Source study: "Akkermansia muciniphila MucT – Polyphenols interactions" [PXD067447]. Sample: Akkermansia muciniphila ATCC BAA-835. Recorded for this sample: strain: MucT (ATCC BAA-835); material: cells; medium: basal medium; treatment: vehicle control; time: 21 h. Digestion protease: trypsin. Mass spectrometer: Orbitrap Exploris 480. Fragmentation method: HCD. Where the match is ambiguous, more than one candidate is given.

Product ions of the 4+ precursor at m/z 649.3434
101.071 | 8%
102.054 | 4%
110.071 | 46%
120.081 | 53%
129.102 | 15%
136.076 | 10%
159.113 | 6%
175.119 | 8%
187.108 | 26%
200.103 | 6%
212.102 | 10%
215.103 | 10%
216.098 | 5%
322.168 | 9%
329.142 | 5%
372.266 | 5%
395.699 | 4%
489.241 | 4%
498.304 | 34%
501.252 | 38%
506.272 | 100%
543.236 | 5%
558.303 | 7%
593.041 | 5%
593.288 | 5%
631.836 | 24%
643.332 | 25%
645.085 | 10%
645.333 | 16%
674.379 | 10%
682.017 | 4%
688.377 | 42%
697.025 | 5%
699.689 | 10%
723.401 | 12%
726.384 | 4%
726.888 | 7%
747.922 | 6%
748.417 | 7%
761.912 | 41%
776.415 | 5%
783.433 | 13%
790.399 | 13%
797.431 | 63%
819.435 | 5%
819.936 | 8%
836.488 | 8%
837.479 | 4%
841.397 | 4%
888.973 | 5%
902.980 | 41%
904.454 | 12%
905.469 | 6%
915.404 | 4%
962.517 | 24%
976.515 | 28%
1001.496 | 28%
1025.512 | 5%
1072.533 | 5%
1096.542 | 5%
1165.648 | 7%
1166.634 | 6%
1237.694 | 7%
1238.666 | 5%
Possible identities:
  RLLDERNFAFLFAPNFHPSFR | 99%
Modified residues: none; Precursor error: +3.9 ppm; Share of listed intensity explained: 70%; Bonds covered: 10 of 20; From protein: Anthranilate phosphoribosyltransferase (trpD, B2ULG6); Organism: Akkermansia muciniphila; Observed mass: 2593.344 Da; Order not fixed by the main ion series: R1-D4, E5-A9, P14-N15, P18-F20
Peak identities:
- 506.27: y4
- 797.43: b13(2+)
- 120.08: imm F
- 110.07: imm H
- 688.38: b11(2+)
- 761.91: b12(2+)
- 902.98: b15(2+)
- 501.25: y8(2+)
- 498.30: b4
- 976.52: b16(2+)
- 1001.50: y8
- 643.33: y5
- 631.84: b10(2+)
- 645.33: precursor-NH3(4+) iso1
- 790.40: y6
- 645.09: precursor-NH3(4+)
- 699.69: y17(3+)
- 212.10: internal PN
- 322.17: y5(2+)
- 175.12: y1
- 558.30: b9(2+)
- 697.03: b17(3+)
- 1072.53: y9
- 489.24: y4-NH3
- 395.70: y6(2+)
- 102.05: imm E